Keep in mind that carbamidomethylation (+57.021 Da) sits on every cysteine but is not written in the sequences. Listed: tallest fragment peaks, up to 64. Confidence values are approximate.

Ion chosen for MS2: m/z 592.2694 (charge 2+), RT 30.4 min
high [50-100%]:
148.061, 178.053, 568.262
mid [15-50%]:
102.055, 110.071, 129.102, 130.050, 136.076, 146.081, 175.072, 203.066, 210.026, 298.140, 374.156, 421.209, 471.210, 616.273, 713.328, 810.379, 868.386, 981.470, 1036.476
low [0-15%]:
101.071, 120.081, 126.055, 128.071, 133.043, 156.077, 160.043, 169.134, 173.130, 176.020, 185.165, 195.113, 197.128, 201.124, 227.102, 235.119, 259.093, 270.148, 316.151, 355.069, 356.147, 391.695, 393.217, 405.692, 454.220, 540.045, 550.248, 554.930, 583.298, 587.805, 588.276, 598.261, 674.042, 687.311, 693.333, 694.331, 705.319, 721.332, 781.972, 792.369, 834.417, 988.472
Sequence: DSLYHPPPEE
Estimated confidence: near certain, 99%
Alternative assignments: none in contention
PTMs: none
Elemental formula: C53H74N12O19
Theoretical neutral mass: 1182.5193 Da
Explained intensity: 70%
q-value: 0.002
From protein: Proline-rich acidic protein 1 (PRAP1, Q96NZ9)
Taxon: Homo sapiens
Stretches of unproven order: D1-S2
Labelled peaks: 148.061 (y1) | 374.156 (y3) | 471.210 (y4) | 568.262 (y5) | 705.319 (y6) | 868.386 (y7) | 981.470 (y8) | 203.066 (b2) | 316.151 (b3) | 616.273 (b5) | 713.328 (b6) | 810.379 (b7) | 405.692 (b7²⁺) | 454.220 (b8²⁺) | 1036.476 (b9) | 130.050 (y1-H2O) | 259.093 (y2-H2O) | 356.147 (y3-H2O) | 550.248 (y5-H2O) | 687.311 (y6-H2O) | 298.140 (b3-H2O) | 598.261 (b5-H2O) | 792.369 (b7-H2O) | 175.072 (a2) | 588.276 (a5) | 173.130 (int SL-CO) | 195.113 (int PP) | 201.124 (int SL) | 227.102 (int PE) | 235.119 (int HP) | 421.209 (int PPPE) | 102.055 (immonium E) | 110.071 (immonium H) | 136.076 (immonium Y)

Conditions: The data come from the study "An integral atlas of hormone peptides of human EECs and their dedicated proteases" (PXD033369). Derived from Homo sapiens. Sample details: genotype: wild type. No protease was used to prepare these peptides. The mass spectrometer was Orbitrap Exploris 480.